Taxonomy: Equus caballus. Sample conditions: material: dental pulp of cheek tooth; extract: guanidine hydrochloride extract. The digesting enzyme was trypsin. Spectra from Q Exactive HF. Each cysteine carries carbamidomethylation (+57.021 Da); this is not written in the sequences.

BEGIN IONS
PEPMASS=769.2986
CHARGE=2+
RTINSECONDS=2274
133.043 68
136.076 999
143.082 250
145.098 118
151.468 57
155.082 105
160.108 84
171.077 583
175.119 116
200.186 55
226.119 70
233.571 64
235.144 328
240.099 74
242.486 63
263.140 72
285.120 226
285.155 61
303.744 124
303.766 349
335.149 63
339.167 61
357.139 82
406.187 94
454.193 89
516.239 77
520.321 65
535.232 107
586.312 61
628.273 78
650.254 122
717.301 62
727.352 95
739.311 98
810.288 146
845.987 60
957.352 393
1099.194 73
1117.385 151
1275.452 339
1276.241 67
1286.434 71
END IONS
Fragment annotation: y1+ +R at 175.119 | y2+ +C at 335.149 | y3+ +A at 406.187 | y4+ +E at 535.232 | y5+ +D at 650.254 | y6+ +C at 810.288 | y7+ +F at 957.352 | y8+ +C at 1117.385 | y10+ +GT at 1275.452 | b2+ +VY at 263.140 | a2+ at 235.144 | immonium C(cam) at 133.043 | immonium Y at 136.076
Leading candidate: VYGTCFCDEACR (confidence 0.99)
Modifications: only the fixed ones | Molecular formula: C62H92N18O22S3 | Precursor mass error: +2.0 ppm | Matched intensity: 47% | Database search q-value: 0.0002 | From protein: Somatomedin B and thrombospondin type 1 domain containing (SBSPON, A0A9L0TI04) | Organism: Equus caballus | Neutral mass: 1536.583 Da